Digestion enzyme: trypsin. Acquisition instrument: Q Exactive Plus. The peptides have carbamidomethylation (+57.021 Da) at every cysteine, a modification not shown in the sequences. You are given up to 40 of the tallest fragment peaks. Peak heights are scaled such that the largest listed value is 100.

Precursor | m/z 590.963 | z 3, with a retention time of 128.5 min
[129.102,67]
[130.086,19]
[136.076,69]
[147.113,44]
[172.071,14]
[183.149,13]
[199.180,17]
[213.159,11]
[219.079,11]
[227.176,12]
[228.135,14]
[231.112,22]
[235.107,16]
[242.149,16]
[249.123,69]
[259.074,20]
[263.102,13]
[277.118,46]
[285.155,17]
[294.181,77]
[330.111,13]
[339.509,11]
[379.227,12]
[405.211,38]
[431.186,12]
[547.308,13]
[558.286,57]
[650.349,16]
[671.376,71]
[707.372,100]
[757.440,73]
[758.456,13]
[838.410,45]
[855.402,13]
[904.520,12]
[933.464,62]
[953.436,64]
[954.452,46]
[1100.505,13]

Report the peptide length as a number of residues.
15 amino acid residues.

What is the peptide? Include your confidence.
KTAQELFDMGNLEFK
Confidence: 0.99

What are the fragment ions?
y1 147.113 | y2 294.181 | y5 650.349 | y6 707.372 | y7 838.410 | y8 953.436 | y9 1100.505 | b5 558.286 | b6 671.376 | b8 933.464 | y1-H2O 129.102 | y1-NH3 130.086 | y3-H2O 405.211 | internal-GN 172.071 | internal-NL 228.135 | internal-FD-CO 235.107 | internal-EF-CO 249.123 | internal-FD 263.102 | internal-EF 277.118 | internal-GNL 285.155